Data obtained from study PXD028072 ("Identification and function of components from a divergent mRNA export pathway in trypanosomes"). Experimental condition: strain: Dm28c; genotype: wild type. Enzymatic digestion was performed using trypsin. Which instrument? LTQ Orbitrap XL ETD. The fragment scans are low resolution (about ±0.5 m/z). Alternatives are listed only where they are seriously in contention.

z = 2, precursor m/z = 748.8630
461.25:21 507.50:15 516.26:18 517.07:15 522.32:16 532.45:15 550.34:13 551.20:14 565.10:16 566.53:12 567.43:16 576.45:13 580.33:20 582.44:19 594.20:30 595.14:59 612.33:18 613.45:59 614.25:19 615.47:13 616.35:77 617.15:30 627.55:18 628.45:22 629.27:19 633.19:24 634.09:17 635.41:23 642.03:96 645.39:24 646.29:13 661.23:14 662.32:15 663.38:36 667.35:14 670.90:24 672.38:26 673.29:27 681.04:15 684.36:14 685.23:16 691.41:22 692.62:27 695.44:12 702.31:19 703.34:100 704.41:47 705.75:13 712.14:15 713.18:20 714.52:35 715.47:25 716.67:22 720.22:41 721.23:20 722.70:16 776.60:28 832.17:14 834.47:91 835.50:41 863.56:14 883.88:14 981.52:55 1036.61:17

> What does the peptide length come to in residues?
Its length is 13 residues.

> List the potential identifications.
LTGPFFMSPTNER 99%

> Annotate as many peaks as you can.
703.34: y6
642.03: y11^2+
834.47: y7
616.35: y5
613.45: y10^2+
981.52: y8
704.41: y6 isotope
835.50: y7 isotope
663.38: b6
617.15: y5 isotope
645.39: b6-H2O
516.26: b5
646.29: b6-H2O isotope

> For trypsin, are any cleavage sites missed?
None were missed.

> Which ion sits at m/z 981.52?
m/z 981.52 corresponds to y8, i.e. the last 8 residues (FMSPTNER), charge 1+.

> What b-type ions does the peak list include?
b5 and b6.